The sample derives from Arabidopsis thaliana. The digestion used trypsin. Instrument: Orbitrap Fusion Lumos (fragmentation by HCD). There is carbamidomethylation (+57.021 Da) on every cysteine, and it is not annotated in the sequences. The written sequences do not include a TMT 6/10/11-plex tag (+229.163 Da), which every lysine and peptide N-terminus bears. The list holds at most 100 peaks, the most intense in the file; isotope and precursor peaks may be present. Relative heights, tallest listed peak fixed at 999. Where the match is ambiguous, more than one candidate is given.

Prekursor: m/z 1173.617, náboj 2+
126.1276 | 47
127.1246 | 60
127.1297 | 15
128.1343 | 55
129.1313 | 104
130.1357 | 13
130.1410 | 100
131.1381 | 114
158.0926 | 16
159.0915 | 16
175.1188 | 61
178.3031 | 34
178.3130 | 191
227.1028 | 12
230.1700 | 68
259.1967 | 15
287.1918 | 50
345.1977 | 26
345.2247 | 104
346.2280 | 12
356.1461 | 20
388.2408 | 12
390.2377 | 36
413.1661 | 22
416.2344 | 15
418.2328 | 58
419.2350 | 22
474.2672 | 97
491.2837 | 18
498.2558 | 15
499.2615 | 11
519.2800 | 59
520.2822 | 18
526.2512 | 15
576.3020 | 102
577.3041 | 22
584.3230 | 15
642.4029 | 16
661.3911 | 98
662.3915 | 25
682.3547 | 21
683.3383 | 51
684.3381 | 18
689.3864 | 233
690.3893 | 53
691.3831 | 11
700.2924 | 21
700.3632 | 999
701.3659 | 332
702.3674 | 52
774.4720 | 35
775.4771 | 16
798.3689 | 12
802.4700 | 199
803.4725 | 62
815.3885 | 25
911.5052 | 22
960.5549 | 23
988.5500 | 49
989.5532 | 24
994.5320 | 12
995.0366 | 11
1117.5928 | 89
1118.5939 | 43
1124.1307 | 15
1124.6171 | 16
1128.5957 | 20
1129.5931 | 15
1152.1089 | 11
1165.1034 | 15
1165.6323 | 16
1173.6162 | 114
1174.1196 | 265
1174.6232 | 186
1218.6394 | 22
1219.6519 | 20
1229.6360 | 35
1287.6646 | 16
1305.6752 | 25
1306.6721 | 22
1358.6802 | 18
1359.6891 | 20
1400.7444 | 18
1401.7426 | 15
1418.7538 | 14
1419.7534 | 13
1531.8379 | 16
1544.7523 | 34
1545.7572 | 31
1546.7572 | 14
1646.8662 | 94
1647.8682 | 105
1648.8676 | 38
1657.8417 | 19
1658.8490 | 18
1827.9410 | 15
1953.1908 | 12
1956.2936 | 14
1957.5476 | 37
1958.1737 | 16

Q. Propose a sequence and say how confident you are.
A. GMTGLLWETSLLDPEEGIR
Match probability: 0.99

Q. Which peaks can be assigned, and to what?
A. 175.1188 (y1+); 345.2247 (y3+); 474.2672 (y4+); 700.3632 (y6+); 815.3885 (y7+); 1128.5957 (y10+); 1229.6360 (y11+); 1358.6802 (y12+); 1544.7523 (y13+); 1657.8417 (y14+); 1827.9410 (y16+); 287.1918 (b1+); 418.2328 (b2+); 519.2800 (b3+); 576.3020 (b4+); 689.3864 (b5+); 802.4700 (b6+); 988.5500 (b7+); 1117.5928 (b8+); 1218.6394 (b9+); 1305.6752 (b10+); 1418.7538 (b11+); 1531.8379 (b12+); 1646.8662 (b13+); 158.0926 (y1-NH3+); 682.3547 (y6-H2O+); 683.3383 (y6-NH3+); 798.3689 (y7-NH3+); 1287.6646 (b10-H2O+); 1400.7444 (b11-H2O+); 259.1967 (a1+); 390.2377 (a2+); 491.2837 (a3+); 661.3911 (a5+); 774.4720 (a6+); 960.5549 (a7+); 1165.1034 (prec-NH3++); 1173.6162 (prec++); 227.1028 (internal-PE); 356.1461 (internal-PEE); 413.1661 (internal-PEEG); 526.2512 (internal-PEEGI); 159.0915 (imm(W)); 230.1700 (intact tag); 126.1276 (tag reporter); 127.1246 (tag reporter); 127.1297 (tag reporter); 128.1343 (tag reporter); 129.1313 (tag reporter); 130.1357 (tag reporter); 130.1410 (tag reporter); 131.1381 (tag reporter); 346.2280 (y3+ iso1); 419.2350 (b2+ iso1); 520.2822 (b3+ iso1); 577.3041 (b4+ iso1); 662.3915 (a5+ iso1); 684.3381 (y6-NH3+ iso1); 690.3893 (b5+ iso1); 701.3659 (y6+ iso1); 702.3674 (y6+ iso2); 775.4771 (a6+ iso1); 803.4725 (b6+ iso1); 989.5532 (b7+ iso1); 1118.5939 (b8+ iso1); 1129.5931 (y10+ iso1); 1174.1196 (prec++ iso1); 1174.6232 (prec++ iso2); 1219.6519 (b9+ iso1); 1306.6721 (b10+ iso1); 1359.6891 (y12+ iso1); 1401.7426 (b11-H2O+ iso1); 1419.7534 (b11+ iso1); 1545.7572 (y13+ iso1); 1546.7572 (y13+ iso2); 1647.8682 (b13+ iso1); 1648.8676 (b13+ iso2); 1658.8490 (y14+ iso1)

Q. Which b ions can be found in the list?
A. b1, b2, b3, b4, b5, b6, b7, b8, b9, b10, b11, b12 and b13.